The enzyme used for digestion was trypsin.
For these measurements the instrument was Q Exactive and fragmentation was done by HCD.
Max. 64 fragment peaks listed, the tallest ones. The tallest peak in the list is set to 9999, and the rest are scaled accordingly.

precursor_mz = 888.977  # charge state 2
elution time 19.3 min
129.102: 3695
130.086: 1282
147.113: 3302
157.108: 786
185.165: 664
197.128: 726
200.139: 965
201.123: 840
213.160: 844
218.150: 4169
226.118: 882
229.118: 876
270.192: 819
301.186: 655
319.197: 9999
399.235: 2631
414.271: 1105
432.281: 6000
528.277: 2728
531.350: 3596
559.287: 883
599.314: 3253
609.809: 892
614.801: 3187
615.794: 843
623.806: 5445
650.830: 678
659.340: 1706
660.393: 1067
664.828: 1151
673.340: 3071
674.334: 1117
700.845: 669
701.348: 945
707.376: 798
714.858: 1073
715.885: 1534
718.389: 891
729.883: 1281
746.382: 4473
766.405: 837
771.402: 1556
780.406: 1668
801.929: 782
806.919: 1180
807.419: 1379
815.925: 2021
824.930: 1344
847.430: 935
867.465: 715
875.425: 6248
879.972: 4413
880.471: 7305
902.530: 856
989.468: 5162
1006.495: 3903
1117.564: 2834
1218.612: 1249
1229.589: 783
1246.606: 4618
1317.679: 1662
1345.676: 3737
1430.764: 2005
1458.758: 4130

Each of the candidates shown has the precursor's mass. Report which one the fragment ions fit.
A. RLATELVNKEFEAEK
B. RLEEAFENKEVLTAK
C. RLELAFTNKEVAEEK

B.

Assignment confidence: high, 99%
Fragment assignments:
- 129.10: y1-H2O
- 130.09: y1-NH3
- 147.11: y1
- 185.17: int. VL-CO
- 200.14: y2-H2O
- 201.12: y2-NH3
- 213.16: int. VL
- 218.15: y2
- 229.12: int. EV
- 270.19: b2
- 301.19: y3-H2O
- 319.20: y3
- 399.24: b3
- 414.27: y4-H2O
- 432.28: y4
- 528.28: b4
- 531.35: y5
- 559.29: b9^2
- 599.31: b5
- 614.80: b10-H2O^2
- 623.81: b10^2
- 660.39: y6
- 664.83: b11-NH3^2
- 673.34: b11^2
- 718.39: a6
- 729.88: b12^2
- 746.38: b6
- 771.40: b13-H2O^2
- 780.41: b13^2
- 801.93: y14-H2O^2
- 806.92: b14-H2O^2
- 807.42: b14-H2O^2 isotope
- 815.93: b14^2
- 847.43: a7
- 875.43: b7
- 879.97: parent-H2O^2
- 880.47: parent-NH3^2
- 902.53: y8
- 989.47: b8
- 1117.56: b9
- 1218.61: a10
- 1229.59: b10-NH3
- 1246.61: b10
- 1317.68: a11
- 1345.68: b11
- 1430.76: a12
- 1458.76: b12